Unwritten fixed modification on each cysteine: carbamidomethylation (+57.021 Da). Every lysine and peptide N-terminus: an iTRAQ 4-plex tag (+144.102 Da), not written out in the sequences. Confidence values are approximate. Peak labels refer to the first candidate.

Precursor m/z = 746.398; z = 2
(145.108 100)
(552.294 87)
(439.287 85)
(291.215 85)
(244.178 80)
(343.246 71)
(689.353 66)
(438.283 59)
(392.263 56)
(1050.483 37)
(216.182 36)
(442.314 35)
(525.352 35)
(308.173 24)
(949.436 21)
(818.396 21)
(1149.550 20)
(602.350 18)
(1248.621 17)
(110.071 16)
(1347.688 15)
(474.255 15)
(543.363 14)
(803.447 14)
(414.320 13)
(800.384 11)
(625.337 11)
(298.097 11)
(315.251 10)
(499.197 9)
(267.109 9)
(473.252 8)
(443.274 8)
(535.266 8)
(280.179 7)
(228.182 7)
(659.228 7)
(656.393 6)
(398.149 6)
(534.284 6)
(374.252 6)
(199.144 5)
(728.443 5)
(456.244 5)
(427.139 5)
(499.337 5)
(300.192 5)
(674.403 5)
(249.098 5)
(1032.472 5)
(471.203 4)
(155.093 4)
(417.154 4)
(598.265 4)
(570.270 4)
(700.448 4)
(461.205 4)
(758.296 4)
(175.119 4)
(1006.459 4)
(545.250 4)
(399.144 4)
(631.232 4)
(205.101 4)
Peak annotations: 291.22 is y1, 392.26 is y2, 552.29 is y3, 689.35 is y4, 818.40 is y5, 949.44 is y6, 1050.48 is y7, 1149.55 is y8, 1248.62 is y9, 244.18 is b1, 343.25 is b2, 442.31 is b3, 543.36 is b4, 674.40 is b5, 803.45 is b6, 374.25 is y2-H2O, 534.28 is y3-H2O, 535.27 is y3-NH3, 800.38 is y5-H2O, 1032.47 is y7-H2O, 525.35 is b4-H2O, 656.39 is b5-H2O, 216.18 is a1, 315.25 is a2, 414.32 is a3, 199.14 is internal-VV, 249.10 is internal-EH-H2O, 267.11 is internal-EH, 298.10 is internal-HC, 300.19 is internal-VVT, 398.15 is internal-MEH, 399.14 is internal-HCT, 427.14 is internal-EHC, 461.21 is internal-VTME, 499.20 is internal-TMEH, 110.07 is imm. H, 145.11 is intact tag
Best candidate: VVVTMEHCTK
Conf.: 99%
Could also be: n/a
Modifications: only the fixed ones; Monoisotopic mass: 1490.7829 Da; Explained intensity: 74%; Cleavages seen: 9 of 9; Measured neutral mass: 1490.781 Da

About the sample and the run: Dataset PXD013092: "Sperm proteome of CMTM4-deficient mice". Organism: Mus musculus. The protease here was trypsin. MS instrument: Q Exactive.